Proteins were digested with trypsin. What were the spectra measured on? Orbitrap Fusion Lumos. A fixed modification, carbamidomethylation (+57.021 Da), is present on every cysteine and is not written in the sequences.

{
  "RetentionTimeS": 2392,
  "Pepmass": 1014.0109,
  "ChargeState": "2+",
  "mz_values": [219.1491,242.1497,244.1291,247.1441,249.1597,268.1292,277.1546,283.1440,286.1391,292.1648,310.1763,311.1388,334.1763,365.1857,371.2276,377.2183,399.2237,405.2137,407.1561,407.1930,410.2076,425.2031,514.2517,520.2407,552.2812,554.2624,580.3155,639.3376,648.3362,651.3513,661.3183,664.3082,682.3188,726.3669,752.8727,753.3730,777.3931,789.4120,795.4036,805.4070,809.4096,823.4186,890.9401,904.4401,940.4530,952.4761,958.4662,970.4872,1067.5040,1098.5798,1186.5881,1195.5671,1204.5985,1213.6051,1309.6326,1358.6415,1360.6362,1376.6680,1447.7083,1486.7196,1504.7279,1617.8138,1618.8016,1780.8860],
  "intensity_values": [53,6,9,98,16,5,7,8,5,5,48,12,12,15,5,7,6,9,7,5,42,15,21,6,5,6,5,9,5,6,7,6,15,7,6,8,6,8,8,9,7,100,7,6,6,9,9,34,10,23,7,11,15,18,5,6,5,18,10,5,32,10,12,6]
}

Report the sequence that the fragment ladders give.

At charge 2+, a precursor m/z of 1014.0109 gives a neutral mass of 2026.007 Da.

y-ion series, C-terminus onward, starting at 19.018 (water plus a proton):
y2 310.1763: +291.1585 = a mass that would fit K + Y
y3 425.2031: +115.0268 = D
y5 639.3376: +214.1345 = a mass that would fit L/I + T
y6 726.3669: +87.0293 = S
y7 823.4186: +97.0517 = P
y8 970.4872: +147.0686 = F
y9 1098.5798: +128.0926 = K
y10 1213.6051: +115.0253 = D
y11 1376.6680: +163.0629 = Y
y12 1447.7083: +71.0403 = A
y13 1504.7279: +57.0196 = G
y14 1617.8138: +113.0859 = L/I
y15 1780.8860: +163.0722 = Y
How far from the last y ion to MH+? 246.13 = a mass that would fit F + V

Reading from the N-terminal end, the b series starts at a proton (1.007):
b2 247.1441: +246.1368 = a mass that would fit F + V
b3 410.2076: +163.0635 = Y
b5 580.3155: +170.1079 = a mass that would fit A + V, or G + L/I
b6 651.3513: +71.0358 = A
b? 1204.5985: +553.2472 = an unassigned stretch

What the steps support is [246.1368 Da]YLGAYDKFPS[214.1345 Da]D[291.1585 Da]; they leave the rest open. L = Leu or Ile.

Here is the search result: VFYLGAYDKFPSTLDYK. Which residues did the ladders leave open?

Gap 246.1368 -> VF (246.137)
Gap 214.1345 -> TL (214.132)
Gap 291.1585 -> YK (291.158)
Whole peptide: calculated 2026.009 Da, measured 2026.007.

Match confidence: 0.99
Explained peaks: 219.1491 a2, 242.1497 internal-LGA, 244.1291 internal-DK, 247.1441 b2, 249.1597 internal-YL-28, 268.1292 internal-PST-18, 277.1546 internal-YL, 283.1440 internal-FY-28, 286.1391 internal-PST, 292.1648 y2-18, 310.1763 y2, 311.1388 internal-FY, 334.1763 internal-YLG, 399.2237 internal-PSTL, 405.2137 internal-YLGA, 407.1561 internal-GAYD, 407.1930 y3-18, 410.2076 b3, 425.2031 y3, 514.2517 internal-PSTLD, 554.2624 internal-YDKF, 580.3155 b5, 639.3376 y5, 651.3513 b6, 726.3669 y6, 752.8727 y13^2, 753.3730 y13^2 M+1, 805.4070 y7-18, 809.4096 y14^2, 823.4186 y7, 890.9401 y15^2, 952.4761 y8-18, 970.4872 y8, 1098.5798 y9, 1186.5881 b10-18, 1204.5985 b10, 1213.6051 y10, 1376.6680 y11, 1447.7083 y12, 1486.7196 y13-18, 1504.7279 y13, 1617.8138 y14, 1780.8860 y15